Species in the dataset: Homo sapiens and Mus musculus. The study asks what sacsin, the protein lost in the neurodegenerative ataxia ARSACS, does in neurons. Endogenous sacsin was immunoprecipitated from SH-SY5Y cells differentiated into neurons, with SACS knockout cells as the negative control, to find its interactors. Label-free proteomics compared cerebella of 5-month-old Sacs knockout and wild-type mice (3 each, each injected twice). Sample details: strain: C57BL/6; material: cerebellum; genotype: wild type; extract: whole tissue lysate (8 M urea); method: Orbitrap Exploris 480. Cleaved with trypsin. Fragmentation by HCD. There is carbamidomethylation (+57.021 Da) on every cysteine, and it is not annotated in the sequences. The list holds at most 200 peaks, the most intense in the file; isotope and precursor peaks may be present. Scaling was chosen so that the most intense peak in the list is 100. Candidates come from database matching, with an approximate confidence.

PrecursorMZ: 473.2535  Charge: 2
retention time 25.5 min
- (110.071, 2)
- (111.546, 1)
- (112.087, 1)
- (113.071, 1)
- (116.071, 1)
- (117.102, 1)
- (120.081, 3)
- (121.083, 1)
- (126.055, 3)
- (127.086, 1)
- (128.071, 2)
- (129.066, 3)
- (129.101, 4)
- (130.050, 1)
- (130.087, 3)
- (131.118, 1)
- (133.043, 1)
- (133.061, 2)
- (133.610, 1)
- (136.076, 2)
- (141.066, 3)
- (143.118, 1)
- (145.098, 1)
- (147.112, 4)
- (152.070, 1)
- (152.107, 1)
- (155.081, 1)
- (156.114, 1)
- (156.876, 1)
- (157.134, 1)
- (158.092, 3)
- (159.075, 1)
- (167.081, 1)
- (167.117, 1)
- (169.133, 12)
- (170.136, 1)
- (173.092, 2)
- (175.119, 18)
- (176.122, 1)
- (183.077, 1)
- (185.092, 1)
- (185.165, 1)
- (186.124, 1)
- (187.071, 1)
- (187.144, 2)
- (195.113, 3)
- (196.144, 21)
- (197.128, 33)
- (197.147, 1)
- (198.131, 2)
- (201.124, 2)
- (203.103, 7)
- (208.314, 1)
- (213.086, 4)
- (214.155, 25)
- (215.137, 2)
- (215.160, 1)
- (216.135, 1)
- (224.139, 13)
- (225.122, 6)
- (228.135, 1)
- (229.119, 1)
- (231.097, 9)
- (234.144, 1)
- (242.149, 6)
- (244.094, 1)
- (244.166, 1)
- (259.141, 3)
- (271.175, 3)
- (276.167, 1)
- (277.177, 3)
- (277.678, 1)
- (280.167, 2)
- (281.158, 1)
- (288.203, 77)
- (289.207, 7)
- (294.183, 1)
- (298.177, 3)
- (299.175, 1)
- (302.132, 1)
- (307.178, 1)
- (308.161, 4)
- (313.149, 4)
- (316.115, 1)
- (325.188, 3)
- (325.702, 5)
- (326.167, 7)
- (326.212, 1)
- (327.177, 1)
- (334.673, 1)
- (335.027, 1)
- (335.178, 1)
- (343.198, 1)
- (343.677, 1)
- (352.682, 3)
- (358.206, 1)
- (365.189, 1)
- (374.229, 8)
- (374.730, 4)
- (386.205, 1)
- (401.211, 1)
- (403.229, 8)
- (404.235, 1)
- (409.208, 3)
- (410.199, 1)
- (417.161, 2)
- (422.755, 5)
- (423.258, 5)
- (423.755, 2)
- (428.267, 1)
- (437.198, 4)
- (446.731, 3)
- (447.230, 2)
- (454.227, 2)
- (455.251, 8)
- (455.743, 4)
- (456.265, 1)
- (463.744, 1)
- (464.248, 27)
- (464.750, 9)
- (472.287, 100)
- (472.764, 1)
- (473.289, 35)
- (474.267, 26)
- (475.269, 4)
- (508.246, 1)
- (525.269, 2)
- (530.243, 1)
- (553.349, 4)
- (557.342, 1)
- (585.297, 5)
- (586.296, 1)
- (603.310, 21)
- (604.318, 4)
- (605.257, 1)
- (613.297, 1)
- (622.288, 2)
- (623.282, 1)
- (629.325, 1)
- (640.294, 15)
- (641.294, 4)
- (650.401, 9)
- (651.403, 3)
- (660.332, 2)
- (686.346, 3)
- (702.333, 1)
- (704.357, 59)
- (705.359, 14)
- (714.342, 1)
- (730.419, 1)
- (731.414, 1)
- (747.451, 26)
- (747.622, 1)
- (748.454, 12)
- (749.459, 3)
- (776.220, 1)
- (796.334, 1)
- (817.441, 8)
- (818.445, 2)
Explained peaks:
  175.12 y1
  288.20 y2
  403.23 y3
  603.31 y5
  704.36 y6
  352.68 y6 2+
  817.44 y7
  242.15 b2
  343.20 b3
  158.09 y1-NH3
  271.18 y2-NH3
  386.21 y3-NH3
  585.30 y5-H2O
  686.35 y6-H2O
  343.68 y6-H2O 2+
  224.14 b2-H2O
  225.12 b2-NH3
  325.19 b3-H2O
  326.17 b3-NH3
  454.23 b4-H2O
  525.27 b5-H2O
  640.29 b6-H2O
  214.16 a2
  464.25 p-H2O 2+
  159.08 internal-AD-CO
  187.07 internal-AD
  187.14 internal-LT-CO
  197.13 internal-LT-H2O
  201.12 internal-DL-CO
  203.10 internal-TE-CO
  213.09 internal-TE-H2O
  215.14 internal-LT
  229.12 internal-DL
  231.10 internal-TE
  302.13 internal-TEA
  316.12 internal-EAD
  417.16 internal-TEAD
  112.09 imm(R-NH3)
  176.12 y1 isotope
  198.13 internal-LT-H2O isotope
  215.16 a2 isotope
  289.21 y2 isotope
  404.24 y3 isotope
  464.75 p-H2O 2+ isotope
  586.30 y5-H2O isotope
  604.32 y5 isotope
  641.29 b6-H2O isotope
  705.36 y6 isotope
  818.45 y7 isotope
Best candidate: QLTEADLR
ID confidence: 99%
Not ruled out: n/a
PTMs: none; Formula: C39H68N12O15; Bonds covered: 6 of 7; Neutral mass: 944.492 Da